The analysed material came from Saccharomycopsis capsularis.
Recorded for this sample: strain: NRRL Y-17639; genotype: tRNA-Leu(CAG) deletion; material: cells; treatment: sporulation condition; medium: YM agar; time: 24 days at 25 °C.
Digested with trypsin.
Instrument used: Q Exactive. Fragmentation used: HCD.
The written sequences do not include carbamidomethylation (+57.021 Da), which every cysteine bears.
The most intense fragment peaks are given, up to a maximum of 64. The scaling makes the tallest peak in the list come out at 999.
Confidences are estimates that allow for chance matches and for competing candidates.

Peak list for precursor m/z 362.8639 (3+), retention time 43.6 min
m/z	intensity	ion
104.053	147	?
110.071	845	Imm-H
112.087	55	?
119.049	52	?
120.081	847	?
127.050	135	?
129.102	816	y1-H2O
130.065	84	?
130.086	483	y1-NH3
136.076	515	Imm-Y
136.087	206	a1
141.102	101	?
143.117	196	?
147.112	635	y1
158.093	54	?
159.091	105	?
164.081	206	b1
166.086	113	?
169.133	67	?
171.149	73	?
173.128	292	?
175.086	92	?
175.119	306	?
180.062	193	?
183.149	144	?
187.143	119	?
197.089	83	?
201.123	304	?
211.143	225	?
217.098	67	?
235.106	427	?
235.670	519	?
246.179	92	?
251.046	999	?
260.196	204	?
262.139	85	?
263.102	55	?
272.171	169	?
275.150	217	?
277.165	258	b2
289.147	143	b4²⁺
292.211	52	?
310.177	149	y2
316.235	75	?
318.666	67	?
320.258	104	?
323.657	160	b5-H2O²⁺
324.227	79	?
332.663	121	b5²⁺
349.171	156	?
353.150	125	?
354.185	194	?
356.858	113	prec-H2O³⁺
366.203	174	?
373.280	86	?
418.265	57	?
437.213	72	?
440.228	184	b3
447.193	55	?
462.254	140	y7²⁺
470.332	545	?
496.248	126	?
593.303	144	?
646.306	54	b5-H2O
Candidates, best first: {"[Delta:H(2)C(2)]-HLYHSLYK": 0.75}
Precursor neutral mass: 1085.570 Da